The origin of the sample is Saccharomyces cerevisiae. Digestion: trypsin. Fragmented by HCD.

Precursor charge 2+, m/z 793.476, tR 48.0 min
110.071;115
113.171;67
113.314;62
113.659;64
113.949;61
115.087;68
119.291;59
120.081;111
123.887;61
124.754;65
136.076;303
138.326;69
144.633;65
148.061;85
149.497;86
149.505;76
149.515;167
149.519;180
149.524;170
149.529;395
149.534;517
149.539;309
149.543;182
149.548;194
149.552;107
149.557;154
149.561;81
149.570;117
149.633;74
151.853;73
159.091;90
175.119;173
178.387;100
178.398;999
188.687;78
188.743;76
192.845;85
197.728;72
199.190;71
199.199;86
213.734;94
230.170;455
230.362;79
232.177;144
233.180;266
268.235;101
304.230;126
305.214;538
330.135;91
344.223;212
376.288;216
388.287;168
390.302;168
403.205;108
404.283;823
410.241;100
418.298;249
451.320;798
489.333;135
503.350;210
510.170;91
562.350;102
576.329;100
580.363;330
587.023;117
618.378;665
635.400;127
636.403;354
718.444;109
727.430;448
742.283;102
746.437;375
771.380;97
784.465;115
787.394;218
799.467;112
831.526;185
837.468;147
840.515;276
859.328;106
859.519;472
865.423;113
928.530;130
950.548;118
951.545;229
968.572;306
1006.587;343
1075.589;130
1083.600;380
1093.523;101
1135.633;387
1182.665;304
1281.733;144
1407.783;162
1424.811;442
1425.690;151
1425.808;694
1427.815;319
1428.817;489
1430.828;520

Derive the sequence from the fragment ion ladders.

The precursor ion at m/z 793.476 carries charge 2+, so its neutral mass is 1584.937 Da.

y ladder as read from the C-terminus, with water plus a proton (19.018) as the base:
y1 451.320: +432.302 = K(+304.21)
y2 580.363: +129.043 = E
y3 727.430: +147.067 = F
y4 840.515: +113.085 = L/I
y5 968.572: +128.057 = Q
y6 1083.600: +115.028 = D
y7 1182.665: +99.065 = V
Whole peptide (MH+) minus the last y ion: 403.28 = V with the terminal +304.21

b ions in order from the N-terminus, measured from a proton (1.007):
b1 404.283: +403.276 = V with the terminal +304.21
b2 503.350: +99.067 = V
b3 618.378: +115.028 = D
b4 746.437: +128.059 = Q
b5 859.519: +113.082 = L/I
b6 1006.587: +147.068 = F
b7 1135.633: +129.046 = E
From: last b ion; to: whole peptide (MH+ - H2O); difference: 432.30 = K(+304.21)

The matched peptide reads (+304.21)-VVDQLFEK(+304.21) and has a calculated mass of 1584.937 Da. Telling L from I takes more than these masses.

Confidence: very high, 99%
Fragment ions: 120.081 imm F, 305.214 cleaved tag, 376.288 a1, 404.283 b1, 451.320 y1, 503.350 b2, 562.350 y2-H2O, 580.363 y2, 618.378 b3, 718.444 a4, 727.430 y3, 746.437 b4, 784.465 prec-H2O^2, 831.526 a5, 840.515 y4, 859.519 b5, 951.545 y5-NH3, 968.572 y5, 1006.587 b6, 1083.600 y6, 1135.633 b7, 1182.665 y7